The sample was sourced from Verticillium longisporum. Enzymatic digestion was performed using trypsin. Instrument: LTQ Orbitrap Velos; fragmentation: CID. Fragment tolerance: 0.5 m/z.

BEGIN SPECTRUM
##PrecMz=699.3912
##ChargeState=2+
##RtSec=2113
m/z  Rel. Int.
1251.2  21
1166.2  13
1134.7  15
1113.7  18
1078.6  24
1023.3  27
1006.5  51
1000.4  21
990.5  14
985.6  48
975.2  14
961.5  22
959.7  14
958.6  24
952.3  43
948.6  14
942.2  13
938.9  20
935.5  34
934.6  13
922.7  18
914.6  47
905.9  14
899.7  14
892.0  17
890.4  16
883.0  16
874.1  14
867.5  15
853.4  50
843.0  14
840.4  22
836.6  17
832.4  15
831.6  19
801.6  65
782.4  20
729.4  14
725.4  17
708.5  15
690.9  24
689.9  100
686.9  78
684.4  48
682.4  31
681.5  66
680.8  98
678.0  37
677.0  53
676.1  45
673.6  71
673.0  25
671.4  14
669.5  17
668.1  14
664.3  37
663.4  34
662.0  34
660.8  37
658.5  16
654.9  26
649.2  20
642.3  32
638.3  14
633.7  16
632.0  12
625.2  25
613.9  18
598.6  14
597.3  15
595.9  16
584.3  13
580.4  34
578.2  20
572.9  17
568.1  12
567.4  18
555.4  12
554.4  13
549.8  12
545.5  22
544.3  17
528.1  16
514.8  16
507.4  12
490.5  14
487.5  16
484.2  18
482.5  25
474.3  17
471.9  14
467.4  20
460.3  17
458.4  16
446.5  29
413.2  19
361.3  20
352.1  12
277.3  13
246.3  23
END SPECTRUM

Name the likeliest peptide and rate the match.
GNIQAIQGAVAEVK [99%]

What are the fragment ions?
673.6 is y7, 801.6 is y8, 853.4 is b9, 985.6 is y10, 914.6 is y9, 246.3 is y2, 545.5 is y5, 782.4 is b8, 413.2 is b4, 484.2 is b5, 613.9 is y12²⁺, 1113.7 is y11, 725.4 is b7, 1134.7 is b12-H2O, 597.3 is b6, 934.6 is b10-H2O

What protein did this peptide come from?
Uncharacterized protein (BN1723_013312, A0A0G4LRA8), residues 319 to 332; number of other genes with the same peptide: 2.